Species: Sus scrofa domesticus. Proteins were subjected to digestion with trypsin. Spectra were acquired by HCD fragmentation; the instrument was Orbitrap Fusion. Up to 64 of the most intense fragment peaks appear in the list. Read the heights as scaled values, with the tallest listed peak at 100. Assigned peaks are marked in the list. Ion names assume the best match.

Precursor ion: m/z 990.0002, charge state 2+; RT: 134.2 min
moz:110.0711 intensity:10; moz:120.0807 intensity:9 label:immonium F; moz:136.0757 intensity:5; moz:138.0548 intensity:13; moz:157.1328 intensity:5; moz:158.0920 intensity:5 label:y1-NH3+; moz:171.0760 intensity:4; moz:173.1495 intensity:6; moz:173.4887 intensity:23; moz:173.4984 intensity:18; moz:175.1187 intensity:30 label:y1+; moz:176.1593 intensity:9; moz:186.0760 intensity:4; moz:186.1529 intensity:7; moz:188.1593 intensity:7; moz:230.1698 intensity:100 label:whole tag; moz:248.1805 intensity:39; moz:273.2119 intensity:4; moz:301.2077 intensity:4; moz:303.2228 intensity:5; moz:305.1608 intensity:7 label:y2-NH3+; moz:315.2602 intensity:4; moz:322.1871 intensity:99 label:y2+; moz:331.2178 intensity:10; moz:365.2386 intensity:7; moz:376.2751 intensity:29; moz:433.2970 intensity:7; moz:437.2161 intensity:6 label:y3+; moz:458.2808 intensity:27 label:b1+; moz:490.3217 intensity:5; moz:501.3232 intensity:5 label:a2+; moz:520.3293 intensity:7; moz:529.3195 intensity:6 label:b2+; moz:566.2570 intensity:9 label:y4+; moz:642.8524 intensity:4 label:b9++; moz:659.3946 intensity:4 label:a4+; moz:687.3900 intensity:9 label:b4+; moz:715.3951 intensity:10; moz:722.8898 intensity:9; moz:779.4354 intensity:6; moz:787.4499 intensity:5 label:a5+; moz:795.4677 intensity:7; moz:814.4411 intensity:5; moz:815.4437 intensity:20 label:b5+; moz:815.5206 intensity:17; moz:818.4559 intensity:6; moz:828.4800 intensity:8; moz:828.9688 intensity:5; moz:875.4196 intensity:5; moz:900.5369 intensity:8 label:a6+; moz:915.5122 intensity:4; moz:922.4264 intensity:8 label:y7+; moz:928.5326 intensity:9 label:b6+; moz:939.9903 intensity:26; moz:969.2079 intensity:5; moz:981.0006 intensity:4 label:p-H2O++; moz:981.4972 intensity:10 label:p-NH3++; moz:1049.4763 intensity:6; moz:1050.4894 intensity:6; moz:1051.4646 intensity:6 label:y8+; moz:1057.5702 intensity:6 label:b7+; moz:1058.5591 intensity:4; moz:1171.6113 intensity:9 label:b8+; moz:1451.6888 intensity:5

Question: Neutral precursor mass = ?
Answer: It comes to 1977.986 Da, via (m/z − 1.00728) × 2.

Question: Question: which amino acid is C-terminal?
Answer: Arginine, written R.

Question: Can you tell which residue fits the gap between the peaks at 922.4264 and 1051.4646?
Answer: Observed difference: 129.0382. Matching residue: glutamate (E). Residue mass: 129.0426.

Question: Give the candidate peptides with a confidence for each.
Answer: [TMT6plex]-K[Succinyl]AGTQIENIEEDFR
P(correct): 90%